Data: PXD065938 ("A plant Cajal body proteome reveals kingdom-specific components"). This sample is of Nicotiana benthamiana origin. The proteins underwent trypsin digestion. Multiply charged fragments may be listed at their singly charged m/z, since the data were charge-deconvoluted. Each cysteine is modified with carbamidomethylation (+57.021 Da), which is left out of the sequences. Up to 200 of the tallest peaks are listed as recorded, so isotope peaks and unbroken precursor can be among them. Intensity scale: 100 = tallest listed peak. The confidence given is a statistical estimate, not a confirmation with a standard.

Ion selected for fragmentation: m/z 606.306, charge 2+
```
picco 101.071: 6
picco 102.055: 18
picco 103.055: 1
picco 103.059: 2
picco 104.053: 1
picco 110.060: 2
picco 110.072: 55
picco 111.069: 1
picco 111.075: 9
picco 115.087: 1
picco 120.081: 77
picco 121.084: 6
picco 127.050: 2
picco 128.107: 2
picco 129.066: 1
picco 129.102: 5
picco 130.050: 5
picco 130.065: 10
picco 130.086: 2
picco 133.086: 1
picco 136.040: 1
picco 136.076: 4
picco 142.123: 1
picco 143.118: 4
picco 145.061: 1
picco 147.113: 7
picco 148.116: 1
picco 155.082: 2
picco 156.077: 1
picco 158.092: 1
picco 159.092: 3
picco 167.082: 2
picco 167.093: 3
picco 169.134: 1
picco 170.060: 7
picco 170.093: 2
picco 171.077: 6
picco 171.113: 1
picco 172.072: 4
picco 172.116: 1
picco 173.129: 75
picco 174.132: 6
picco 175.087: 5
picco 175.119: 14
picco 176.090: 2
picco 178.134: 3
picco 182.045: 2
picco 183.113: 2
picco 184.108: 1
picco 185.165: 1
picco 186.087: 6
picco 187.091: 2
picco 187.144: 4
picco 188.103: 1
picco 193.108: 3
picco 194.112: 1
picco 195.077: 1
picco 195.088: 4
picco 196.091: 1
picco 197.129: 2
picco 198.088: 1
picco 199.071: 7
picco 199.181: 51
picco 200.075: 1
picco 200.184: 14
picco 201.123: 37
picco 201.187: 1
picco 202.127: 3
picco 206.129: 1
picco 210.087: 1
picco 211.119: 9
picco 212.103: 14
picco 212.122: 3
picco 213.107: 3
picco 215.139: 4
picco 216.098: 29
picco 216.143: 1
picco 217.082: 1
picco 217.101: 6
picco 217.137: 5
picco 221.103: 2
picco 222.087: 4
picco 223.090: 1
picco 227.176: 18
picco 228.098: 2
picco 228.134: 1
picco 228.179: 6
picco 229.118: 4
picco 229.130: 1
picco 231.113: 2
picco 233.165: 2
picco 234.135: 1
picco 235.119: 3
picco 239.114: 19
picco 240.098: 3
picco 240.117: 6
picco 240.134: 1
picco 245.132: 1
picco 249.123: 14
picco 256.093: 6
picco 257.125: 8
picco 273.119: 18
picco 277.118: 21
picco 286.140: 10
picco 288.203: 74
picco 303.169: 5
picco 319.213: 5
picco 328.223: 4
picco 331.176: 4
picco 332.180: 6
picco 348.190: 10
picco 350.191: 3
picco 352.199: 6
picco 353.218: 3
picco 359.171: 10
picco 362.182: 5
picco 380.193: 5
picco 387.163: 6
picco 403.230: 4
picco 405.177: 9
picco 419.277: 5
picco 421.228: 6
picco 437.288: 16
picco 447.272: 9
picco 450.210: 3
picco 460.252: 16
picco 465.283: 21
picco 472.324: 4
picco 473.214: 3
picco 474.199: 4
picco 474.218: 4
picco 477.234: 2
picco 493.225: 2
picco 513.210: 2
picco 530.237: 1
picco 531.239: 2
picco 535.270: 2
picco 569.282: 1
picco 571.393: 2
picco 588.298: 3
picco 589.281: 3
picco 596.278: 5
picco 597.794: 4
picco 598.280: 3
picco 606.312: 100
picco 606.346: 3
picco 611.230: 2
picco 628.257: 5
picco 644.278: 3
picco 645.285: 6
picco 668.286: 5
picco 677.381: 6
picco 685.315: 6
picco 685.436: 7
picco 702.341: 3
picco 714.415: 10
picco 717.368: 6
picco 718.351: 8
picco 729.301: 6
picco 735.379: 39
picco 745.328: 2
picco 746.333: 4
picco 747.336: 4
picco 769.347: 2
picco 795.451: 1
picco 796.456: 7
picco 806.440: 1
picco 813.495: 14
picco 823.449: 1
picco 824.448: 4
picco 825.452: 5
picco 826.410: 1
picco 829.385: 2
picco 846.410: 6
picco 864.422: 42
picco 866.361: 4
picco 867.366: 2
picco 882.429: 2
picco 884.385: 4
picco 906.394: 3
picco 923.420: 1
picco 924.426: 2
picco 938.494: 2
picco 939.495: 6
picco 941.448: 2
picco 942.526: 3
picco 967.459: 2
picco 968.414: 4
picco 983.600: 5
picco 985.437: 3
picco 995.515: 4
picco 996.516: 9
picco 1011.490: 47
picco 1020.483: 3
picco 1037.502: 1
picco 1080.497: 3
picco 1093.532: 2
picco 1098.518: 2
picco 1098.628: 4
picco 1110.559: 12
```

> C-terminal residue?
R, that is, arginine.

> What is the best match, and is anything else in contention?
SLFEQFGDIR
Reliability: secure

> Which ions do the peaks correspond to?
y1+ +R = 175.119; y2+ +I = 288.203; y3+ +D = 403.230; y4+ +G = 460.252; y6+ +QF = 735.379; y7+ +E = 864.422; y8+ +F = 1011.490; b2+ +SL = 201.123; b3+ +F = 348.190; b4+ +E = 477.234; b9+ = 1037.502; y1-NH3+ = 158.092; y6-H2O+ = 717.368; y6-NH3+ = 718.351; y7-H2O+ = 846.410; b2-H2O+ = 183.113; b8-H2O+ = 906.394; a2+ = 173.129; parent-NH3++ = 597.794; int(GDI) = 286.140; int(FEQ-H2O) = 387.163; int(FEQ) = 405.177; Q immonium = 101.071; E immonium = 102.055; F immonium = 120.081; E immonium 13C = 103.059; F immonium 13C = 121.084; a2+ 13C = 174.132; b2+ 13C = 202.127

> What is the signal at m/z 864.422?
The peak at m/z 864.422 is assigned to y7+, which represents the last 7 residues (EQFGDIR), charge 1+.

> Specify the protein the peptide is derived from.
Protein MEI2-like 2 isoform X1 (LOC104223401, A0A1U7WG04, Nicotiana sylvestris), residues 199 to 208 (other genes whose proteins hold it: 2).

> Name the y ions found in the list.
y1, y2, y3, y4, y6, y7 and y8.